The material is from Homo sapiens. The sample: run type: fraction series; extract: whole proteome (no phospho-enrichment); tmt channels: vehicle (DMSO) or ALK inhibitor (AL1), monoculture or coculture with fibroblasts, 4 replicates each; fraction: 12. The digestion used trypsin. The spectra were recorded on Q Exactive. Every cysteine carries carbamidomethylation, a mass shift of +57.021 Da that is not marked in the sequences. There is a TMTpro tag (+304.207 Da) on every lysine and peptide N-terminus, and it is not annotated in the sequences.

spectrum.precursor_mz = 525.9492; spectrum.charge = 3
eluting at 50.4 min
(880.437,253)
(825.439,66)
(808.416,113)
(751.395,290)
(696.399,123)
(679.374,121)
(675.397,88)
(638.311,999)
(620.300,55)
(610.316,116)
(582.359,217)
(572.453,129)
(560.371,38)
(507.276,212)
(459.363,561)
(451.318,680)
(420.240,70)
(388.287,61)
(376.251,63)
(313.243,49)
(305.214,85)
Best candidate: DSMIENMK
Probability correct: 0.99
Mods: only the fixed ones
Formula: C54[13C]14H116N12[15N]4O21S2
Theoretical neutral mass: 1574.8293 Da
Share of listed intensity explained: 77%
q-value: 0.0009
Protein: General vesicular transport factor p115 (USO1, O60763)
Taxon: Homo sapiens
Order not shown by the fragments: none
Interpreted peaks:
- 305.214: whole tag
- 420.240: b1+
- 451.318: y1+
- 507.276: b2+
- 582.359: y2+
- 610.316: a3+
- 620.300: b3-H2O+
- 638.311: b3+
- 679.374: y3-NH3+
- 696.399: y3+
- 751.395: b4+
- 808.416: y4-NH3+
- 825.439: y4+
- 880.437: b5+